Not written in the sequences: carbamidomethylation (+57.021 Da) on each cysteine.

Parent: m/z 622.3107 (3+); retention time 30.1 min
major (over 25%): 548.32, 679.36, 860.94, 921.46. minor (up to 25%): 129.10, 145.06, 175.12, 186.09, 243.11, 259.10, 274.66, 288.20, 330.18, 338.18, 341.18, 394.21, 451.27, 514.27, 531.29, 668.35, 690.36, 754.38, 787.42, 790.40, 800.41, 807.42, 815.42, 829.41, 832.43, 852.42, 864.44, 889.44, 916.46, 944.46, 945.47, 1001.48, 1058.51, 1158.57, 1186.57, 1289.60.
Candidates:
1. SGGGVRPGFEGGQMPLYR, 0.99
Molecular formula: C81H125N25O24S; Monoisotopic mass: 1863.9050 Da; Precursor error: +2.8 ppm; Cleavages seen: 16 of 17; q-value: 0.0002; Organism: Anaerostipes caccae; Neutral mass: 1863.910 Da; Order not fixed by the main ion series: P7-G8
Annotated peaks: b2 (145.06) | y1 (175.12) | internal GQ (186.09) | internal GGQ (243.11) | b4 (259.10) | y4 2+ (274.66) | y2 (338.18) | y3 (451.27) | b6 (514.27) | y4-NH3 (531.29) | y4 (548.32) | b8 (668.35) | y5 (679.36) | y13 2+ (754.38) | a9 (787.42) | y6-NH3 (790.40) | y6 (807.42) | b9 (815.42) | y15 2+ (832.43) | y16-NH3 2+ (852.42) | y16 2+ (860.94) | y7 (864.44) | y17 2+ (889.44) | y8 (921.46) | b10 (944.46) | b11 (1001.48) | b12 (1058.51) | a13 (1158.57) | b13 (1186.57)

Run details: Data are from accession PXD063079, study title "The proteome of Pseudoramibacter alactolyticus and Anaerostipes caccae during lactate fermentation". Organisms in this study: Anaerostipes caccae and Pseudoramibacter alactolyticus. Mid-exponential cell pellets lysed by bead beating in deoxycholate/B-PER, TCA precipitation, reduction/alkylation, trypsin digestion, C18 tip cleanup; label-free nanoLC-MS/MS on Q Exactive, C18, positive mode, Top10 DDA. Sample details: material: cells; time: mid-exponential phase. Enzyme used for proteolysis: trypsin. Instrument = Q Exactive; fragmentation = HCD.